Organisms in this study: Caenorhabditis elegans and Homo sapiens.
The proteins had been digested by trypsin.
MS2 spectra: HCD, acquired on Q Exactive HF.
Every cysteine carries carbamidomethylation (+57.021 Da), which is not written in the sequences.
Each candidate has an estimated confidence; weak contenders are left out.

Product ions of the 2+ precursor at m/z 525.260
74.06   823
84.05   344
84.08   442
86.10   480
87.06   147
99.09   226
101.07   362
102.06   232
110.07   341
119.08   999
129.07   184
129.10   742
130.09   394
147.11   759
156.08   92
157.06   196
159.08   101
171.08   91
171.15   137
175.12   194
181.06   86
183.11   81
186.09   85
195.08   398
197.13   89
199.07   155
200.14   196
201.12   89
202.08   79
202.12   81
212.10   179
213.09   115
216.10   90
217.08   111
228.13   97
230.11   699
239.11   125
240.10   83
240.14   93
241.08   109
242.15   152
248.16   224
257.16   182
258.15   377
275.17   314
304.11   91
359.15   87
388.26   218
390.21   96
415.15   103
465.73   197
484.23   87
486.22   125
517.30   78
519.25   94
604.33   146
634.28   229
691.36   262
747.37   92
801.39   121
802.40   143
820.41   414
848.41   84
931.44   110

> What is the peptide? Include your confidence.
TQESSELQK 0.99

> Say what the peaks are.
74.06 (a1) | 84.05 (Imm-E-H2O) | 84.08 (Imm-K-NH3) | 86.10 (Imm-L/I) | 101.07 (Imm-Q) | 102.06 (Imm-E) | 129.10 (y1-H2O) | 130.09 (y1-NH3) | 147.11 (y1) | 199.07 (internal ES-H2O) | 202.12 (a2) | 212.10 (b2-H2O) | 213.09 (b2-NH3) | 217.08 (internal ES) | 230.11 (b2) | 242.15 (internal LQ) | 257.16 (y2-H2O) | 258.15 (y2-NH3) | 275.17 (y2) | 304.11 (internal ESS) | 359.15 (b3) | 388.26 (y3) | 465.73 (y8-H2O²⁺) | 517.30 (y4) | 604.33 (y5) | 691.36 (y6) | 802.40 (y7-H2O) | 820.41 (y7) | 931.44 (y8-NH3)